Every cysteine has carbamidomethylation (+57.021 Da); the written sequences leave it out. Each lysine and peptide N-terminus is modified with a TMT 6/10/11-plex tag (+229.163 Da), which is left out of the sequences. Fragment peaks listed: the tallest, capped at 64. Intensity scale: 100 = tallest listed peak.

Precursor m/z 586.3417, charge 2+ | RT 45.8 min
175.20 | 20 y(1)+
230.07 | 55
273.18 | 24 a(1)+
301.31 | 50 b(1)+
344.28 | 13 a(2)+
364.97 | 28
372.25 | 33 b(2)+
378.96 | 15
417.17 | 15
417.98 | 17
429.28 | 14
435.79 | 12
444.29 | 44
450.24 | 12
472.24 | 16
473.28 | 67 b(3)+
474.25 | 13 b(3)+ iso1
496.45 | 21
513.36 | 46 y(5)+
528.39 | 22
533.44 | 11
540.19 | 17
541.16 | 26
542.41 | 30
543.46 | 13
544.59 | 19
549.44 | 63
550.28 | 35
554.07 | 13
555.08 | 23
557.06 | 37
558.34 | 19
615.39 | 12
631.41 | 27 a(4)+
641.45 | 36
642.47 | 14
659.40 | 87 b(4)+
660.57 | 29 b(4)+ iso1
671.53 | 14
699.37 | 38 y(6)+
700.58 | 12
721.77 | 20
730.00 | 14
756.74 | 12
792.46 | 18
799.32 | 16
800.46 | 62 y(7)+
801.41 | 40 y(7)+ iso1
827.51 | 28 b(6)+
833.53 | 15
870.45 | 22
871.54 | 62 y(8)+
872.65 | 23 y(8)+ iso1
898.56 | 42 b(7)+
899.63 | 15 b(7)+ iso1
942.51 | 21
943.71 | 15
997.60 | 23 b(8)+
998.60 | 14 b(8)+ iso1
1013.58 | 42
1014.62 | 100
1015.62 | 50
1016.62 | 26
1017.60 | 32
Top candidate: AATWPAAVR [99%]
Mods: only the fixed ones | Chemical formula: C51[13C]4H87N14[15N]O13 | Calculated mass: 1170.6712 Da | Precursor mass error: -2.0 ppm | Bond coverage: 7 of 8 | Protein: Pyruvate carboxylase (PCAL00307_LOCUS7066, A0A7S3ZRU9) | Position in protein: 449-457

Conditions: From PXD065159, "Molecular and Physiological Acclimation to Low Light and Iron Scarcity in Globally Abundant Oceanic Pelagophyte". Organism of origin: Pelagomonas calceolata. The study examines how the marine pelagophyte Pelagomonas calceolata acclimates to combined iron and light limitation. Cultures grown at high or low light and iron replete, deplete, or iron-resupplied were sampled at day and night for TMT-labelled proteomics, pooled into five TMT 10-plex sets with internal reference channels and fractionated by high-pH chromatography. Conditions of this sample: strain: CCMP1756; material: cells; medium: Aquil synthetic seawater; mixed conditions: iron replete, deplete and resupply at high and low light, day and night, plus pooled reference; fraction: 3. Protease for the digest: trypsin. The instrument in this experiment was LTQ Orbitrap Velos; ions were fragmented by CID. MS2 resolution: low (0.5 m/z tolerance).